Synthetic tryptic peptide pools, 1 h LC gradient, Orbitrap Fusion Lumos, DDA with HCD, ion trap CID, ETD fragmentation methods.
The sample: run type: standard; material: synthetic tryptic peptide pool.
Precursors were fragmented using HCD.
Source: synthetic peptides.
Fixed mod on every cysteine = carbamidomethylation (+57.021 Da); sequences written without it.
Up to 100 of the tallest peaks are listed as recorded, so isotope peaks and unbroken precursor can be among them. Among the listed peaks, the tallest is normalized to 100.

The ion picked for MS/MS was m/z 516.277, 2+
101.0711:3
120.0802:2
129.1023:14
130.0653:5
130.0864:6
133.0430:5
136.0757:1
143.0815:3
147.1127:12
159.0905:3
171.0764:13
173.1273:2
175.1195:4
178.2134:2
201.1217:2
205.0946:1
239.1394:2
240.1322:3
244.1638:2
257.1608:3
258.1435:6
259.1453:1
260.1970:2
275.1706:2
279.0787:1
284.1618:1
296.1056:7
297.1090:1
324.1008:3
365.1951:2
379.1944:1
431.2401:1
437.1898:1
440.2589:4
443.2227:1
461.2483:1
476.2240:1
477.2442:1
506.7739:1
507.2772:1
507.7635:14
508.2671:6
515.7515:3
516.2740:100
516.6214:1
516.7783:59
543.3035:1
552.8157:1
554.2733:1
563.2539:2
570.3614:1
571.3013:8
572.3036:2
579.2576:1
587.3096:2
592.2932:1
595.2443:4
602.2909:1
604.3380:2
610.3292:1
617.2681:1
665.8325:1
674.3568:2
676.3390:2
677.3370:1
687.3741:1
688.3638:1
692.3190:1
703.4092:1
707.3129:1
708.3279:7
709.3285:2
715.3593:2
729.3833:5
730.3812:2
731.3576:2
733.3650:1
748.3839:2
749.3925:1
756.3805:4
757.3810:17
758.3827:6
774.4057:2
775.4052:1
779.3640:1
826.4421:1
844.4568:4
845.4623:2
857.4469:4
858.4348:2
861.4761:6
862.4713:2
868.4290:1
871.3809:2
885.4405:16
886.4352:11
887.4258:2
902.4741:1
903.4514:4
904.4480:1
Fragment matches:
ion	m/z
y1	147.1127
y2	275.1706
y3	461.2483
y4	592.2932
y5	748.3839
y6	861.4761
y6++	431.2401
b1	171.0764
b2	284.1618
b3	440.2589
b4	571.3013
b5	757.3810
b5++	379.1944
b6	885.4405
b6++	443.2227
y1-H2O	129.1023
y1-NH3	130.0864
y2-H2O	257.1608
y2-NH3	258.1435
y5-NH3	731.3576
y6-NH3	844.4568
b4-NH3	554.2733
a1	143.0815
a4	543.3035
a5	729.3833
a6	857.4469
precursor-H2O++	507.2772
precursor-NH3++	507.7635
precursor++	516.2740
internal-LRMW	587.3096
internal-RMWQ	602.2909
imm Q	101.0711
imm W	159.0905
y2-NH3 13C	259.1453
precursor-NH3++ 13C	508.2671
precursor++ 13C	516.7783
b4 13C	572.3036
a5 13C	730.3812
y5 13C	749.3925
b5 13C	758.3827
y6-NH3 13C	845.4623
Candidates: {"[Acetyl]-QLRMWQK": 0.90}
Precursor neutral mass: 1030.539 Da
Order not fixed by the main ion series: none